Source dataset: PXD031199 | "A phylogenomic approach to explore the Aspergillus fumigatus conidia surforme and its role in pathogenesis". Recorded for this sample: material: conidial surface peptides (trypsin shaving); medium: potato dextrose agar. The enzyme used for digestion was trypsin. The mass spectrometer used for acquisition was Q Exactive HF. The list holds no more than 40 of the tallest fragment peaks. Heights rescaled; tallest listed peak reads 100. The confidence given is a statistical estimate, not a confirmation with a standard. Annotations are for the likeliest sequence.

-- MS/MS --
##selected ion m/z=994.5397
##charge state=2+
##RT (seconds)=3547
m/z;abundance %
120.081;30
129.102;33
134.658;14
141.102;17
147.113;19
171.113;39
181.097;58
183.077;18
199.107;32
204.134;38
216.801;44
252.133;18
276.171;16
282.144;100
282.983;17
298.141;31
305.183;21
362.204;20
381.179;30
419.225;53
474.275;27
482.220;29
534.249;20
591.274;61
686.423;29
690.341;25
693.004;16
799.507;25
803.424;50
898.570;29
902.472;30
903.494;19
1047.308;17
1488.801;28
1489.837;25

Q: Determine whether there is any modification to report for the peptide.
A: Yes, namely acetylation on the N-terminus.

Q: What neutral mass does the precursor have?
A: Neutral mass = 2 × (m/z − 1.00728) = 1987.065 Da.

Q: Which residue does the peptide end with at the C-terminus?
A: K, lysine.

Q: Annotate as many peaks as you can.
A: 120.081: Imm-F | 129.102: y1-H2O | 147.113: y1 | 171.113: int(PT-CO) | 181.097: int(PT-H2O) | 183.077: b2-H2O | 199.107: int(PT) | 204.134: y2 | 276.171: int(FK) | 298.141: b3 | 305.183: y3 | 362.204: y4 | 381.179: b4-H2O | 419.225: y5 | 474.275: int(PTFK) | 482.220: b5-H2O | 534.249: y6 | 591.274: y7 | 686.423: int(PTFKLV) | 690.341: y8 | 803.424: y9

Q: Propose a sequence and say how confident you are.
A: [Acetyl]-SAPTTPTFKLVLVGDGGTGK (prob. 0.99)

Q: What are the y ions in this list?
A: y1, y2, y3, y4, y5, y6, y7, y8 and y9.

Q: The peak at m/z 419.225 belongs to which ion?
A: m/z 419.225 is due to y5, that is, the last 5 residues (GGTGK), charge 1+.